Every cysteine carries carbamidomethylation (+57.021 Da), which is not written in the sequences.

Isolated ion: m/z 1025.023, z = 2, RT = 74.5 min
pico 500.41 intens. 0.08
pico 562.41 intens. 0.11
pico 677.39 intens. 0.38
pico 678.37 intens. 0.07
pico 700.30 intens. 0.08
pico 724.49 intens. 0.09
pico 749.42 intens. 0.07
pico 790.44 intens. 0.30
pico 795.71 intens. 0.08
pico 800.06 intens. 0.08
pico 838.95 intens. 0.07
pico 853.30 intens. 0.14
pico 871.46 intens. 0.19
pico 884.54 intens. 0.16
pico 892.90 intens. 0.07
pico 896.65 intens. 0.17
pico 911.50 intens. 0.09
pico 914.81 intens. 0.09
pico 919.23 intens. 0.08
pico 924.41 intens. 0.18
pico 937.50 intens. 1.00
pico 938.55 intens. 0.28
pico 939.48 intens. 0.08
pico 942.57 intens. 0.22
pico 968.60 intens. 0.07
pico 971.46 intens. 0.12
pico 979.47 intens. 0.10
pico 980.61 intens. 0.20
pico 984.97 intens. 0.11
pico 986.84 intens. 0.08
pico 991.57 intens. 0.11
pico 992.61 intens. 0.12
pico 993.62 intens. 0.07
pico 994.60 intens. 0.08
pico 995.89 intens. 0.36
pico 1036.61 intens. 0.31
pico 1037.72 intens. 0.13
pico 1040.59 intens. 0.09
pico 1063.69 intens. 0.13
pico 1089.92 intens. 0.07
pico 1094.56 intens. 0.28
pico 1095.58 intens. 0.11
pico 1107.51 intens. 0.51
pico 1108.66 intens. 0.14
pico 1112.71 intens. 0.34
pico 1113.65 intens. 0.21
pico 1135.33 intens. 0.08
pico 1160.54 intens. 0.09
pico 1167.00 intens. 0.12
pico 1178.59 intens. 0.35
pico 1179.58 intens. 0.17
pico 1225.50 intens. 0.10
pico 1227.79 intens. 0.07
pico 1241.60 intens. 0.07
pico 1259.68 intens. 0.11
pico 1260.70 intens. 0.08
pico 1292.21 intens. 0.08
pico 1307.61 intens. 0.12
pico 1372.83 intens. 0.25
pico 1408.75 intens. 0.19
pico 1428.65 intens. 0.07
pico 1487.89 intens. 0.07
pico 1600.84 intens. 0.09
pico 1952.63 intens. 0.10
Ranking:
- AEVEVLTEAAVFLDDSVNK (firm)
Elemental formula: C90H145N21O33
Matched intensity: 64%
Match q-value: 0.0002
Protein match: Eukaryotic translation initiation factor 3 subunit (TCDM_06133, V5BLM5)
Location: 416-434
Labelled peaks:
| m/z | ion |
|---|---|
| 500.41 | a5 |
| 562.41 | y5 |
| 677.39 | y6 |
| 678.37 | y6 isotope |
| 724.49 | b7-18 |
| 790.44 | y7 |
| 871.46 | b8 |
| 937.50 | y8 |
| 938.55 | y8 isotope |
| 942.57 | b9 |
| 980.61 | y18-18^2 |
| 1036.61 | y9 |
| 1037.72 | y9 isotope |
| 1094.56 | b11-18 |
| 1095.58 | b11-18 isotope |
| 1107.51 | y10 |
| 1108.66 | y10 isotope |
| 1112.71 | b11 |
| 1113.65 | b11 isotope |
| 1160.54 | y11-18 |
| 1178.59 | y11 |
| 1179.58 | y11 isotope |
| 1241.60 | b12-18 |
| 1259.68 | b12 |
| 1260.70 | b12 isotope |
| 1307.61 | y12 |
| 1372.83 | b13 |
| 1408.75 | y13 |
| 1487.89 | b14 |

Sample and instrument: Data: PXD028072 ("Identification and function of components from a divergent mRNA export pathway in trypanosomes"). The sample material stems from Trypanosoma cruzi Dm28c. The sample: strain: Dm28c; genotype: wild type. Peptides were produced with trypsin as the protease. The mass spectrometer used for acquisition was LTQ Orbitrap XL ETD. Expect fragment mass errors of up to 0.5 m/z.